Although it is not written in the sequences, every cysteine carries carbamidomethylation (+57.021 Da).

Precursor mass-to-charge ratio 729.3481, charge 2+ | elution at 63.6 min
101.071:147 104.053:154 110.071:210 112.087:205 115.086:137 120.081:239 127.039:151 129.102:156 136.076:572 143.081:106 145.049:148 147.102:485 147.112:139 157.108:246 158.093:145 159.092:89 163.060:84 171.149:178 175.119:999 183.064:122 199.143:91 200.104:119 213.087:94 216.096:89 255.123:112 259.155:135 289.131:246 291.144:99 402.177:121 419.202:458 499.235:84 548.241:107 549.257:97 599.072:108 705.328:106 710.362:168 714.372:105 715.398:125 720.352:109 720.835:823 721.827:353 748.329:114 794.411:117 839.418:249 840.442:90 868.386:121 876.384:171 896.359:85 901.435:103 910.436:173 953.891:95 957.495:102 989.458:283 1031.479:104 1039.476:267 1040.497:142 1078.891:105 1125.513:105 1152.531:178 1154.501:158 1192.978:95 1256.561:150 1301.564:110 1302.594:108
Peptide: RFDEAEQLYMR
Probability correct: 99%
Competing matches: none
Modifications: none; Precursor error: +3.3 ppm; Matched intensity: 55%; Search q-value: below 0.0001; From protein: Intraflagellar transport protein 121 (CHLRE_11g475000v5, A8JFR3); Location: 744-754; Species: Chlamydomonas reinhardtii; Precursor neutral mass: 1456.682 Da; Stretches of unproven order: none
Peak assignments: 101.071 imm Q | 104.053 imm M | 112.087 imm R-NH3 | 120.081 imm F | 136.076 imm Y | 157.108 y1-H2O | 158.093 y1-NH3 | 175.119 y1 | 289.131 y2-NH3 | 402.177 b3-NH3 | 419.202 b3 | 548.241 b4 | 710.362 y5 | 720.352 parent-H2O^2 | 720.835 parent-NH3^2 | 748.329 b6 | 839.418 y6 | 876.384 b7 | 910.436 y7 | 989.458 b8 | 1039.476 y8 | 1152.531 b9 | 1154.501 y9 | 1301.564 y10

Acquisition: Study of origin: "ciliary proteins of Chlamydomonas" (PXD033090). Material from Chlamydomonas reinhardtii was analysed. Sample conditions: strain: 21gr (CC-1690, mt+); genotype: wild type; material: cilia. Cleavage enzyme: trypsin. Mass spectrometer: Q Exactive HF. Fragmentation method: HCD.